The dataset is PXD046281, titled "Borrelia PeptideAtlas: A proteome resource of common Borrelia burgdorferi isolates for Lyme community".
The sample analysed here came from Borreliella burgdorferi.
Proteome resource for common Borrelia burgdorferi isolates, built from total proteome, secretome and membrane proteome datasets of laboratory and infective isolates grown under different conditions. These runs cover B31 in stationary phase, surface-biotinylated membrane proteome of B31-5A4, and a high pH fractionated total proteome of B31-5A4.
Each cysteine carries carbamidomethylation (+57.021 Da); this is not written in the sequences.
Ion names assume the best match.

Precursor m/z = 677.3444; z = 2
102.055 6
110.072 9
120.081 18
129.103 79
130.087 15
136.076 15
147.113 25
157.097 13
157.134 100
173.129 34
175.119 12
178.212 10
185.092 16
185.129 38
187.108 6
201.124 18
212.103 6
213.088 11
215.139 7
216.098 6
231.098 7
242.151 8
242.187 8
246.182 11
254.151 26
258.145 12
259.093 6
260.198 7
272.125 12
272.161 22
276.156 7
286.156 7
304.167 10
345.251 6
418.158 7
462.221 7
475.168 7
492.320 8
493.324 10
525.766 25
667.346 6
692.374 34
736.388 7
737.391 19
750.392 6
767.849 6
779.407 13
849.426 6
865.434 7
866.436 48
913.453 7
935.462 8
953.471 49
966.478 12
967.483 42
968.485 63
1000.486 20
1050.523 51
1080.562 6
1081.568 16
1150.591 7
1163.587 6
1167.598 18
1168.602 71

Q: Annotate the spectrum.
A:
imm. E: 102.06
imm. F: 120.08
y1: 175.12
b2: 258.15
y2-H2O: 286.16
y2: 304.17
b9++: 525.77
b7-NH3: 849.43
b7: 866.44
b8-H2O: 935.46
b8: 953.47
b9: 1050.52

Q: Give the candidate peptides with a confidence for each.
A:
- KQ[Deamidated]ISNFFSPER: 90%
- KQISN[Deamidated]FFSPER: 5%

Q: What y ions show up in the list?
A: y1 and y2.